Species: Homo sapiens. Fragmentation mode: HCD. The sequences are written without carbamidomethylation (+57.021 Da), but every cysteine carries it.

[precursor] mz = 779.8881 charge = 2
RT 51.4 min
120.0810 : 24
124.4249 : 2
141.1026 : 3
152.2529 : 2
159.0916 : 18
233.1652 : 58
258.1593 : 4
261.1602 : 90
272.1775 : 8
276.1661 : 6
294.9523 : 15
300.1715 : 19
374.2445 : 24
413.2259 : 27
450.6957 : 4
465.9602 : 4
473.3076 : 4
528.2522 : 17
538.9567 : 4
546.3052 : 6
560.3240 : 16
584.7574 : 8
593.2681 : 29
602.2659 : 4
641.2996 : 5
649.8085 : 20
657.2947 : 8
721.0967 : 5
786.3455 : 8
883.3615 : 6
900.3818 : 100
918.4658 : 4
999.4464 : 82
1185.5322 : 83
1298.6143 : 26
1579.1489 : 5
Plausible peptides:
1. FLIWVNEEDHTR (high)
Precursor mass error: +2.6 ppm; Bonds covered: 9 of 11; From protein: Creatine kinase U-type, mitochondrial (CKMT1A, P12532); Location: 258-269; Protein's organism: Homo sapiens; Observed mass: 1557.762 Da; Residues the ladder does not order: F1-L2, T11-R12
Fragment assignments: {"276.1661": "y2+", "413.2259": "y3+", "528.2522": "y4+", "657.2947": "y5+", "786.3455": "y6+", "900.3818": "y7+", "450.6957": "y7++", "999.4464": "y8+", "1185.5322": "y9+", "593.2681": "y9++", "1298.6143": "y10+", "649.8085": "y10++", "261.1602": "b2+", "374.2445": "b3+", "560.3240": "b4+", "258.1593": "y2-H2O+", "883.3615": "y7-NH3+", "584.7574": "y9-NH3++", "641.2996": "y10-NH3++", "233.1652": "a2+", "272.1775": "int. IW-CO", "300.1715": "int. IW", "120.0810": "imm(F)", "159.0916": "imm(W)"}